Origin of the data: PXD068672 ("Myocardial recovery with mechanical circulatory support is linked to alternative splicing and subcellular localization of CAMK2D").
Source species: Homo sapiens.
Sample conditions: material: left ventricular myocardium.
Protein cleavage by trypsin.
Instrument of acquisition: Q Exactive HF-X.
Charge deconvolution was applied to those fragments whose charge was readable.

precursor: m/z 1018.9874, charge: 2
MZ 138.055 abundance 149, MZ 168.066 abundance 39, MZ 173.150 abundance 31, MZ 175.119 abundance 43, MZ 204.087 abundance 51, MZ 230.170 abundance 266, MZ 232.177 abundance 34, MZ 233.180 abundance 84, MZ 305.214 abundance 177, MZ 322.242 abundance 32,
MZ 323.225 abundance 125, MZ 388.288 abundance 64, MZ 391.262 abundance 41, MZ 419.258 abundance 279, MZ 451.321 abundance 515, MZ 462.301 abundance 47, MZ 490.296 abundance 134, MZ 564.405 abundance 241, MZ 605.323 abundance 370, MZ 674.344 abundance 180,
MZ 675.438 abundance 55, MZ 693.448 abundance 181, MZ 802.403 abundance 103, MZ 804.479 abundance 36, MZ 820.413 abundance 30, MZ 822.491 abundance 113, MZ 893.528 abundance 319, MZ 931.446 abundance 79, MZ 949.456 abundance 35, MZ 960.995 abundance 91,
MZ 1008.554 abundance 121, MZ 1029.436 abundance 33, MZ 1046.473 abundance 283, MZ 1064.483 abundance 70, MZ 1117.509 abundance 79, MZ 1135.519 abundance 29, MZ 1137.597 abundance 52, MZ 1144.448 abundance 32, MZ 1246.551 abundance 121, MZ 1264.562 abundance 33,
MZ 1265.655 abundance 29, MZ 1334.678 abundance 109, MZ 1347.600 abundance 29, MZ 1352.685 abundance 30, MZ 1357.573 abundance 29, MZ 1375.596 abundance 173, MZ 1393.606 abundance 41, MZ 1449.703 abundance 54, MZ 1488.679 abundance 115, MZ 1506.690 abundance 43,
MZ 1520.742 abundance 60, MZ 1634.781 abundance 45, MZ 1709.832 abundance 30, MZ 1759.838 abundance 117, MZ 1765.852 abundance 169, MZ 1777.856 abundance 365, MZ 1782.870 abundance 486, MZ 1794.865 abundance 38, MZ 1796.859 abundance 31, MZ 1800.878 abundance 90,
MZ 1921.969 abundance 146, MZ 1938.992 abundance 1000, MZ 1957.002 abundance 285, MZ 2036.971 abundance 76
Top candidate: (tmtpro)-NADS(ph)QEDAEELK(tmtpro)
Conf.: 0.99
Other possibilities: none
PTMs: a TMTpro tag on the N-terminus, phosphorylation on S4 and a TMTpro tag on K12
Elemental formula: C69[13C]14H136N17[15N]4O35P
Calculated monoisotopic mass: 2035.9596 Da
Precursor error: +0.3 ppm
Bond coverage: 11 of 11
Precursor neutral mass: 2035.960 Da
Assigned peaks:
451.32 → y1
564.41 → y2
693.45 → y3
822.49 → y4
893.53 → y5
1008.55 → y6
1137.60 → y7
1265.66 → y8
419.26 → b1
490.30 → b2
605.32 → b3
1144.45 → b7
675.44 → y3-H2O
804.48 → y4-H2O
1334.68 → y9-H3PO4
1449.70 → y10-H3PO4
1520.74 → y11-H3PO4
674.34 → b4-H3PO4
802.40 → b5-H3PO4
931.45 → b6-H3PO4
1046.47 → b7-H3PO4
1117.51 → b8-H3PO4
1246.55 → b9-H3PO4
1375.60 → b10-H3PO4
1488.68 → b11-H3PO4
391.26 → a1
462.30 → a2
2036.97 → p
305.21 → intact tag